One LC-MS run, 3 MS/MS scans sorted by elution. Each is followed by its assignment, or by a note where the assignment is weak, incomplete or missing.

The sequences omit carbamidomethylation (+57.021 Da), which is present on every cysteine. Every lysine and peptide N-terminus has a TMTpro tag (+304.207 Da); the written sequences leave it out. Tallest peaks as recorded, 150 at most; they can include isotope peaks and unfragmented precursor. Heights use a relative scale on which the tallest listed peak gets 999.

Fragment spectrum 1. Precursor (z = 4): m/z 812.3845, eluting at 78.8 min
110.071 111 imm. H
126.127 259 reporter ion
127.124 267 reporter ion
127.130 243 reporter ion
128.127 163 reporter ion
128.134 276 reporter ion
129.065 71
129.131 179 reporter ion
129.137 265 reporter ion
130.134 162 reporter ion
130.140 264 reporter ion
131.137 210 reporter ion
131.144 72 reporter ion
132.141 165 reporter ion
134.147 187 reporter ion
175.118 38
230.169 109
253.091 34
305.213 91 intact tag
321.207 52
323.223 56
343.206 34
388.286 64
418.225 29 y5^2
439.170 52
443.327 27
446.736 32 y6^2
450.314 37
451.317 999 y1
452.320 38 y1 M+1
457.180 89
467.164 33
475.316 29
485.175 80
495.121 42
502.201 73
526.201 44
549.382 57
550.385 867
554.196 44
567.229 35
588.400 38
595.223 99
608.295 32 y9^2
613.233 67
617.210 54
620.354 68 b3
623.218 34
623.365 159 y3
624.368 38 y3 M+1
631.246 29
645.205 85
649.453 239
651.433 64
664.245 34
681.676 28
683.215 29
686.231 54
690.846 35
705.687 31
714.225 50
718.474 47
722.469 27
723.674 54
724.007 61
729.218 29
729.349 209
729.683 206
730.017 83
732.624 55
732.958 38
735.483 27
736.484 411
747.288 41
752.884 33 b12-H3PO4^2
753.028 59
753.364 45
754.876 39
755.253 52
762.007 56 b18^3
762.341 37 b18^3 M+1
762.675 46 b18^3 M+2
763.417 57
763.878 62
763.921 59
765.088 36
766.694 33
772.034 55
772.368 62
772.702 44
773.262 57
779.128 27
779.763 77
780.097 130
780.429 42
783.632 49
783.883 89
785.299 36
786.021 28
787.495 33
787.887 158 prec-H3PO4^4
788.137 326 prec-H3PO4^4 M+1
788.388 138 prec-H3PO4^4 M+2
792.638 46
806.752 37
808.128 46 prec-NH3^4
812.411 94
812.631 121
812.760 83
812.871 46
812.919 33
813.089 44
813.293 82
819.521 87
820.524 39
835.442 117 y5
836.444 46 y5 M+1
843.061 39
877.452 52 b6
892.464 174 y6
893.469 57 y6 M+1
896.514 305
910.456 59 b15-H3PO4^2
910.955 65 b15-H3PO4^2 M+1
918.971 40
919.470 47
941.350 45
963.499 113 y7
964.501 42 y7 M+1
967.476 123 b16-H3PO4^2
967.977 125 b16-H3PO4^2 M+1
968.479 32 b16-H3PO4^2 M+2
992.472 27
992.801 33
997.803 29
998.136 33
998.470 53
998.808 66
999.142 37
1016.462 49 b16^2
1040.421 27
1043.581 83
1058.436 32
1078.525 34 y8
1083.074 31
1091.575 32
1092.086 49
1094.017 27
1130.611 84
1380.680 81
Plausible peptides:
  SLDGAEFS[+79.9663]RPASVSENHDAGPDGDK (40%)
  SLDGAEFSRPAS[+79.9663]VSENHDAGPDGDK (40%)
  none of these (20%)

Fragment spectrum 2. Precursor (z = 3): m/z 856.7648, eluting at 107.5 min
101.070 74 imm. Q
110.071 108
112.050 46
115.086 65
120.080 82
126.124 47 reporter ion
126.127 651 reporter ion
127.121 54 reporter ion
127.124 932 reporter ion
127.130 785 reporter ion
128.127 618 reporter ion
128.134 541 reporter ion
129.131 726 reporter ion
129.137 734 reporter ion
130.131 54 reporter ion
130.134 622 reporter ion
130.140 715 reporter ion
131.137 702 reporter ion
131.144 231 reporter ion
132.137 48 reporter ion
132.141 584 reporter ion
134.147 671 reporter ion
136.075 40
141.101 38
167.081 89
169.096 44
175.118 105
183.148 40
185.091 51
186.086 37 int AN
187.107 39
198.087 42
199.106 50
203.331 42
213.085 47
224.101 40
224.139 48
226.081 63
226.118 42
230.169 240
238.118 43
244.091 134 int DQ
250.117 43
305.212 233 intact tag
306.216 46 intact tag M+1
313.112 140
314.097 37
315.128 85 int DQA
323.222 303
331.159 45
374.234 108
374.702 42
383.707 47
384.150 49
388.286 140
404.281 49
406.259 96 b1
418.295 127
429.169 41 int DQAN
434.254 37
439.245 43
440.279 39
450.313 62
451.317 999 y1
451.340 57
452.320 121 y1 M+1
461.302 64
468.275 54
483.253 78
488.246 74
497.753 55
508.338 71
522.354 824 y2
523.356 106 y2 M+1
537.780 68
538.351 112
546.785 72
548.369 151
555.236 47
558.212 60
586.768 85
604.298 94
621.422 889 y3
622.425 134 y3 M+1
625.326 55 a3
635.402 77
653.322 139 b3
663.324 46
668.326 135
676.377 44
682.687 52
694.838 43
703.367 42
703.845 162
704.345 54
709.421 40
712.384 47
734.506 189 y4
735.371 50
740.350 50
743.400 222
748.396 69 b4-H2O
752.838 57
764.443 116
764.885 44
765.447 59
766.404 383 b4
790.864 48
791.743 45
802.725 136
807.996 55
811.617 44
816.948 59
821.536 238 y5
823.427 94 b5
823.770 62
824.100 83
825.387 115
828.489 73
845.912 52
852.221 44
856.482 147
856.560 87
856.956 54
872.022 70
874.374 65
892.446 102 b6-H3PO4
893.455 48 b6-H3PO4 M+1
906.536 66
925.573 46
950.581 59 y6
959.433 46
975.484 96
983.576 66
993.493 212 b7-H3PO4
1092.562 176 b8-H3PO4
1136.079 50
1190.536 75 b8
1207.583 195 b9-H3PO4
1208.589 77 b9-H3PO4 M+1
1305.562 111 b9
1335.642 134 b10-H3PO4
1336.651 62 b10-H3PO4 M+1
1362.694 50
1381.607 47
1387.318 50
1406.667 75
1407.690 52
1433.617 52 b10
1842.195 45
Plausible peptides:
  TCSIGS[+79.9663]TVDQANESIVAK (85%)
  TCSIGST[+79.9663]VDQANESIVAK (15%)
Precursor mass error: -2.9 ppm
Matched intensity: 68%
Cleavages seen: 13 of 17
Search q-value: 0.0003

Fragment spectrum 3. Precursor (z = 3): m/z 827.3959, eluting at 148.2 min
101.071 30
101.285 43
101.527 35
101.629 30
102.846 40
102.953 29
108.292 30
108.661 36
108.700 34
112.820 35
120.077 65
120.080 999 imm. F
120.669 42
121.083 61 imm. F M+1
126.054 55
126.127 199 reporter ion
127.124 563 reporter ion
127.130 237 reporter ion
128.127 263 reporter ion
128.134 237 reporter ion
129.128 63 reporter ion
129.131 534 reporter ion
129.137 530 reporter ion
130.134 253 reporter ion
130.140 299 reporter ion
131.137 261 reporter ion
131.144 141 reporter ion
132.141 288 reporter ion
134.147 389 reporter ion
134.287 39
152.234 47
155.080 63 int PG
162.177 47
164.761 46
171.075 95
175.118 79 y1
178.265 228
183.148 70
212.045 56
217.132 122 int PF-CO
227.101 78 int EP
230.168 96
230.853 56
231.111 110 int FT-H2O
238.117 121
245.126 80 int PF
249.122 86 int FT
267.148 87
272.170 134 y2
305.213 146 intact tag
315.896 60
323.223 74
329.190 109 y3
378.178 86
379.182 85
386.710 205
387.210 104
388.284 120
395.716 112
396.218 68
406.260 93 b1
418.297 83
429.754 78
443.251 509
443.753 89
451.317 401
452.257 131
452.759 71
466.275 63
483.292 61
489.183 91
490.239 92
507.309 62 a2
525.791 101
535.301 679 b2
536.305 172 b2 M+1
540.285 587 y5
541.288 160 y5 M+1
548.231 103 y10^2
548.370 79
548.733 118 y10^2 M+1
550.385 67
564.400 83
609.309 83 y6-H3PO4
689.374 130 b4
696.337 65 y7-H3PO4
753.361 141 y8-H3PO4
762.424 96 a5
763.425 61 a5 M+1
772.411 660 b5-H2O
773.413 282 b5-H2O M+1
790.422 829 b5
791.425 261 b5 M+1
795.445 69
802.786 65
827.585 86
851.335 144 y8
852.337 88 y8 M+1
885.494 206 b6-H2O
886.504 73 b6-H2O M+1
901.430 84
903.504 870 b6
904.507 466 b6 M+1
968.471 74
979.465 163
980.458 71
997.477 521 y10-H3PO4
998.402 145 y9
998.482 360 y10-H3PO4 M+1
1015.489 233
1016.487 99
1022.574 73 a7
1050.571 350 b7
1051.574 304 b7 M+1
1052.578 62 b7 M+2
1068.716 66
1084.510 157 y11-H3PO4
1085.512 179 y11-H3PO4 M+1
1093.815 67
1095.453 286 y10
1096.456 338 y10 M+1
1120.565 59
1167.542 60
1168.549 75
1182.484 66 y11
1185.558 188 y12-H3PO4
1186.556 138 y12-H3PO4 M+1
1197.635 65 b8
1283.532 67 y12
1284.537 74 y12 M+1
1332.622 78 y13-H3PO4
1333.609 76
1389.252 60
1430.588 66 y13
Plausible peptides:
  TEPGTLFFTSPFGSS[+79.9663]PNGPR (98%)
Precursor mass error: -3.5 ppm
Matched intensity: 74%
Cleavages seen: 15 of 19

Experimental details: Sample conditions: fraction: 6. The protease here was trypsin. Fragmentation | HCD.